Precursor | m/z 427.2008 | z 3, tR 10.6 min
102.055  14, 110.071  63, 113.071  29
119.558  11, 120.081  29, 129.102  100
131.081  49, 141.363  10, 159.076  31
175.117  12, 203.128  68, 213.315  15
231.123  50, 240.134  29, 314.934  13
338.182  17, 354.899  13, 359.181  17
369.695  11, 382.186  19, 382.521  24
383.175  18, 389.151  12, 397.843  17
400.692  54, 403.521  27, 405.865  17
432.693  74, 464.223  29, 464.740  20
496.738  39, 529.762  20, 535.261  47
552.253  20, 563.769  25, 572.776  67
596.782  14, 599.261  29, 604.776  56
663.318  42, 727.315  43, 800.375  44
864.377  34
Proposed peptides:
1) ASEKHQNM[+15.9949]YR 0.99
Mods: oxidation on M8
Molecular formula: C52H82N18O18S
Calculated monoisotopic mass: 1278.5775 Da
Protein match: Carnitine O-palmitoyltransferase 1, muscle isoform (Cpt1b, Q924X2)
Location: 636-645
Taxon: Mus musculus
Residues the ladder does not order: N7-M8
Ion assignments:
102.055  14 [imm. E], 110.071  63 [imm. H], 113.071  29 [?]
119.558  11 [?], 120.081  29 [?], 129.102  100 [?]
131.081  49 [a2], 141.363  10 [?], 159.076  31 [b2]
175.117  12 [y1], 203.128  68 [?], 213.315  15 [?]
231.123  50 [?], 240.134  29 [?], 314.934  13 [?]
338.182  17 [y2], 354.899  13 [?], 359.181  17 [?]
369.695  11 [?], 382.186  19 [?], 382.521  24 [?]
383.175  18 [?], 389.151  12 [?], 397.843  17 [?]
400.692  54 [y6-CH4SO++], 403.521  27 [y9+++], 405.865  17 [precursor-CH4SO+++]
432.693  74 [y6++], 464.223  29 [?], 464.740  20 [y7-CH4SO++]
496.738  39 [y7++], 529.762  20 [?], 535.261  47 [b5-H2O]
552.253  20 [y8-H2O++], 563.769  25 [?], 572.776  67 [y9-CH4SO++]
596.782  14 [?], 599.261  29 [y4], 604.776  56 [y9++]
663.318  42 [b6-H2O], 727.315  43 [y5], 800.375  44 [y6-CH4SO]
864.377  34 [y6]

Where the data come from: Origin (species): Mus musculus. Conditions of this sample: genotype: wild type; material: heart; extract: integral membrane fraction (carbonate-extracted); time: adult. Digestion: trypsin.